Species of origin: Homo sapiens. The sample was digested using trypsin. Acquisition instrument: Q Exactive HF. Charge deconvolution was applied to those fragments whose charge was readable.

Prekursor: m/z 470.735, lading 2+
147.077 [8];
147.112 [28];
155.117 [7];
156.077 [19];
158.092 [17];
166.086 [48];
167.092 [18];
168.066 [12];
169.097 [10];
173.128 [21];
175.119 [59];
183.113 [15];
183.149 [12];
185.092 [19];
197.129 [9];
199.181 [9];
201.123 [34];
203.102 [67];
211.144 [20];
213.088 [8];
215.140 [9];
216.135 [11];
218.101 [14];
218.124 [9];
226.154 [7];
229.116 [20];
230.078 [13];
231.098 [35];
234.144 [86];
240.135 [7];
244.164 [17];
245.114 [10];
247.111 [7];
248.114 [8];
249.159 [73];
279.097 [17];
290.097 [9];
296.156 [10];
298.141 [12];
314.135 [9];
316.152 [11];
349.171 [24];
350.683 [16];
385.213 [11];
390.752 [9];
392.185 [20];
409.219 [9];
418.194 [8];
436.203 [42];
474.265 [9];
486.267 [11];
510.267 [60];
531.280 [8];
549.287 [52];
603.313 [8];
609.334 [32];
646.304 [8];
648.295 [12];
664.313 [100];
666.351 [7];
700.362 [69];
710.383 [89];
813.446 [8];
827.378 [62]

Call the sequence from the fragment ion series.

The precursor at m/z 470.735 with charge 2+ has a neutral mass of 939.455 Da.

y ladder (C-terminus first), start = water + proton (19.018):
y1 147.112: +128.094 = K
y2 234.144: +87.032 = S
y3 349.171: +115.027 = D
y4 436.203: +87.032 = S
y5 549.287: +113.084 = L/I
y6 664.313: +115.026 = D
y7 827.378: +163.065 = Y
From the last y ion up to MH+: 113.08 = L/I

Matched to IYDLSDSK, 939.455 Da calc. Note that the steps do not separate L from I.

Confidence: very high
Assignments: 147.11 y1 | 234.14 y2 | 349.17 y3 | 436.20 y4 | 549.29 y5 | 664.31 y6 | 827.38 y7 | 392.19 b3 | 216.14 y2-18 | 418.19 y4-18 | 531.28 y5-18 | 646.30 y6-18 | 249.16 a2 | 290.10 internal-SDS | 298.14 internal-DLS-18 | 316.15 internal-DLS